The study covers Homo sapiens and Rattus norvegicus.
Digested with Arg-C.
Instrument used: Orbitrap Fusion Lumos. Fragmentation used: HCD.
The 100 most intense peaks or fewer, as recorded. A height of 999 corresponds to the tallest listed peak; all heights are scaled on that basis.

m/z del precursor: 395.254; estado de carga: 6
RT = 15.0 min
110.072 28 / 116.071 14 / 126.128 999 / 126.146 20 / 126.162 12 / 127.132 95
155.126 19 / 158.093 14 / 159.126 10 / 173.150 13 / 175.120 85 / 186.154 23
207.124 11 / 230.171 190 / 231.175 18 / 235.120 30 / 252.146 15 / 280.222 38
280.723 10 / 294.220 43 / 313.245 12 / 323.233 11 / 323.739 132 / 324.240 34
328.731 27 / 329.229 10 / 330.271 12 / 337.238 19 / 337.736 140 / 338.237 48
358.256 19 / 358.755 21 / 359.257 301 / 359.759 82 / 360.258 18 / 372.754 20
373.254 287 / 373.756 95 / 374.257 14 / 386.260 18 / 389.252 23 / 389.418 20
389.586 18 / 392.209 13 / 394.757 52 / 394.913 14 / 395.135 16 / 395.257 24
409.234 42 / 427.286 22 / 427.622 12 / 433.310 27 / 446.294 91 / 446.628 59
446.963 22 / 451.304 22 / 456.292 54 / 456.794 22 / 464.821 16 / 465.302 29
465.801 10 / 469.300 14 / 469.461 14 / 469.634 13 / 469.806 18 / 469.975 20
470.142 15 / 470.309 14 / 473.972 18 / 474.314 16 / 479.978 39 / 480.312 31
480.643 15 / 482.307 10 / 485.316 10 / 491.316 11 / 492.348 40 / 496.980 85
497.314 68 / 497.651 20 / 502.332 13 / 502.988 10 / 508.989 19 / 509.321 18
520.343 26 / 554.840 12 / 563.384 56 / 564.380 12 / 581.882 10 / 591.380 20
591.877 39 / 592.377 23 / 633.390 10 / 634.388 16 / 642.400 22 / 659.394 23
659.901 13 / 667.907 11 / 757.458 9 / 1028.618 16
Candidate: (tmt)-K(tmt)SAPSTGGVK(tmt)K(tmt)PHR
Confidence: 99%
PTMs: a TMT 6/10/11-plex tag on the N-terminus, a TMT 6/10/11-plex tag on K1, a TMT 6/10/11-plex tag on K10 and a TMT 6/10/11-plex tag on K11 | Chemical formula: C94[13C]16H188N26[15N]4O26 | Backbone bonds with an ion: 9 of 13 | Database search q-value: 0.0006
Assignments:
mz,ion
110.072,H immonium
126.128,reporter ion
127.132,reporter ion
158.093,y(1)-NH3
175.120,y(1)
230.171,whole tag
231.175,whole tag+i
294.220,b(1)^2
328.731,b(2)-H2O^2
329.229,b(2)-H2O^2+i
337.736,b(2)^2
338.237,b(2)^2+i
373.254,b(3)^2
373.756,b(3)^2+i
374.257,b(3)^2+2i
392.209,y(3)-NH3
395.257,prec^6
409.234,y(3)
427.286,y(7)^3
427.622,y(7)^3+i
446.294,y(8)^3
446.628,y(8)^3+i
446.963,y(8)^3+2i
456.292,b(5)-H2O^2
456.794,b(5)-H2O^2+i
465.302,b(5)^2
465.801,b(5)^2+i
479.978,y(9)^3
480.312,y(9)^3+i
480.643,y(9)^3+2i
508.989,y(10)^3
509.321,y(10)^3+i
592.377,prec^4